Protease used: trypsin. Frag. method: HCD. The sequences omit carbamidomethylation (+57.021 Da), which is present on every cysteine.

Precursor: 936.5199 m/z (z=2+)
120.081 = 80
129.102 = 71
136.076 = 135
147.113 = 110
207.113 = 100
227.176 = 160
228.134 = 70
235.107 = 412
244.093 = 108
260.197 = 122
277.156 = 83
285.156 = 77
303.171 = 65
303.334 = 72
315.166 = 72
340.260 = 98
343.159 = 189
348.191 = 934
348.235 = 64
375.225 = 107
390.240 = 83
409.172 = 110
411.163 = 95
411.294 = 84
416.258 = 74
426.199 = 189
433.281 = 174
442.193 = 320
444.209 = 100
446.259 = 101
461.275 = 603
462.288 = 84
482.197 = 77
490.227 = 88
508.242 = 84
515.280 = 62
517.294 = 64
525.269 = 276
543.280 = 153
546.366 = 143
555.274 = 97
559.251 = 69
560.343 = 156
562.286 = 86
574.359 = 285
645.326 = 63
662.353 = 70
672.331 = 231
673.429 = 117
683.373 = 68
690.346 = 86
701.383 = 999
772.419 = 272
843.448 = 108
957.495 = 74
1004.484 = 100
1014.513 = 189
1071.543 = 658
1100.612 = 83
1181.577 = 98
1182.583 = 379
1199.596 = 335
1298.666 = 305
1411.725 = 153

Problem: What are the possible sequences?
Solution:
1. AYLLLVQGGNAAPSAADIK [0.99]

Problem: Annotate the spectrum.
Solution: 129.10 is y1-H2O, 136.08 is immonium Y, 147.11 is y1, 207.11 is a2, 227.18 is internal-LL, 228.13 is internal-VQ, 235.11 is b2, 260.20 is y2, 277.16 is internal-YL, 285.16 is internal-VQG, 340.26 is internal-LLL, 348.19 is b3, 375.23 is y3, 390.24 is internal-YLL, 433.28 is a4, 442.19 is internal-PSAAD, 446.26 is y4, 461.28 is b4, 517.29 is y5, 546.37 is a5, 555.27 is internal-PSAADI, 574.36 is b5, 673.43 is b6, 683.37 is y7-H2O, 701.38 is y7, 772.42 is y8, 843.45 is y9, 957.50 is y10, 1014.51 is y11, 1071.54 is y12, 1100.61 is b11, 1181.58 is y13-H2O, 1182.58 is y13-NH3, 1199.60 is y13, 1298.67 is y14

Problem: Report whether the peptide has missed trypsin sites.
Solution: Missed sites: 0.